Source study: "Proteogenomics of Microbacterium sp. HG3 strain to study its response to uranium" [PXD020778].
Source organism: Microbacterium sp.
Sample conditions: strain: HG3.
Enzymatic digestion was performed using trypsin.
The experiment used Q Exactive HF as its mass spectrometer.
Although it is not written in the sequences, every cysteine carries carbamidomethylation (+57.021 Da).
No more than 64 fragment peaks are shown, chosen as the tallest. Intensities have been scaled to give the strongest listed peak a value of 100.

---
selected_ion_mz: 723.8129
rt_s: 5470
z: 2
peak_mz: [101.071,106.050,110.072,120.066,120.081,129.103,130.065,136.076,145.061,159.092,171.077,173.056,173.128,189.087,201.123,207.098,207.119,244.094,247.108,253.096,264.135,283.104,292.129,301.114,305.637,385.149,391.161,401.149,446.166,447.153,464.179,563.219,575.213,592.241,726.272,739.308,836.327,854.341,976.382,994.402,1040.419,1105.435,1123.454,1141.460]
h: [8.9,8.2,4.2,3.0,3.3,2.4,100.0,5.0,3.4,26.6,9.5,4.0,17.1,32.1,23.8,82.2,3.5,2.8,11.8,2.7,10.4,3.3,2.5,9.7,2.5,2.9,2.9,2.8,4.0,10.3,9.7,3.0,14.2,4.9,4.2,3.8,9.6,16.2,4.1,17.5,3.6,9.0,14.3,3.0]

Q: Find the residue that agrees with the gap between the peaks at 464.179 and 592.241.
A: Gap of 128.062 observed, consistent with residue mass 128.059 for glutamine (Q).

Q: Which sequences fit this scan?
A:
1) QYGDQFDWTVTS - very high, 99%

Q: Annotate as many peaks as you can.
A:
207.098: y2
189.087: y2-H2O
159.092: imm. W
201.123: internal-TV
173.128: internal-TV-CO
854.341: b7
1123.454: b9-H2O
575.213: b5-NH3
264.135: a2
447.153: b4-NH3
464.179: b4
301.114: internal-GDQ
836.327: b7-H2O
101.071: a1
106.050: y1
136.076: imm. Y
592.241: b5
446.166: b4-H2O
173.056: internal-GD
739.308: b6
1040.419: b8
145.061: internal-GD-CO
120.081: imm. F
1141.460: b9
391.161: internal-DQF
244.094: internal-DQ
292.129: b2

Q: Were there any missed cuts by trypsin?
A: None were missed.

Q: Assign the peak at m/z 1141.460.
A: m/z 1141.460 = b9; the first 9 residues (QYGDQFDWT), charge 1+.

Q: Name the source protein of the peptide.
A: Glycine betaine ABC transporter substrate-binding protein (F6W70_16165, A0AAD3WZC9, Microbacterium maritypicum), residues 290 to 301.

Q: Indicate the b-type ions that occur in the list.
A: b2, b4, b5, b6, b7, b8 and b9.